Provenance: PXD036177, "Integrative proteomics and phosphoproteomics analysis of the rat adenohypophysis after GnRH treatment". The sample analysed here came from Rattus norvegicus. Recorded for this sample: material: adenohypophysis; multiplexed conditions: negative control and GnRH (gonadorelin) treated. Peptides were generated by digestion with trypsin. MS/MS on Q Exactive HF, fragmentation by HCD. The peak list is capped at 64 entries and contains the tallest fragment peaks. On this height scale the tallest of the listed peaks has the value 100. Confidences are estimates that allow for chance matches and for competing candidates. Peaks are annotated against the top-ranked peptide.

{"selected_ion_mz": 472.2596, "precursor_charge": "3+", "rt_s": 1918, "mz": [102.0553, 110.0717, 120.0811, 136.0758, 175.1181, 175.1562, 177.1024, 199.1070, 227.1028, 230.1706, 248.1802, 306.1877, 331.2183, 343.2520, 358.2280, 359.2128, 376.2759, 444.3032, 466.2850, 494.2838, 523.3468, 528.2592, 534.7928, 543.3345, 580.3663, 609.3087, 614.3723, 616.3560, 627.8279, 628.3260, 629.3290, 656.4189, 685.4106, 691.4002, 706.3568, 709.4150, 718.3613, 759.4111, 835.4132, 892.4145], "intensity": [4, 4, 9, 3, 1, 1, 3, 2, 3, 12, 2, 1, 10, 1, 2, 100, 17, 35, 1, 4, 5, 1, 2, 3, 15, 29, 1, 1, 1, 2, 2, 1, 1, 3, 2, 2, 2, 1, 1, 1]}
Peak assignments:
- b3, 609.3087
- y1, 376.2759
- y3, 580.3663
- intact tag, 230.1706
- b1, 331.2183
- Imm-F, 120.0811
- y2, 523.3468
- Imm-E, 102.0553
- b2, 494.2838
- Imm-Y, 136.0758
- y4-H2O, 691.4002
- b4, 706.3568
- y4, 709.4150
- b5, 835.4132
- a2, 466.2850
- b6, 892.4145
Peptide matches:
* (+229.16)-TYDPEGFK(+229.16)	almost certain, 99%
Calculated mass: 1413.7546 Da
Share of listed intensity explained: 40%
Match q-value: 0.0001
Protein match: Diphosphoinositol polyphosphate phosphohydrolase 3-alpha (Nudt11, D3ZYH3)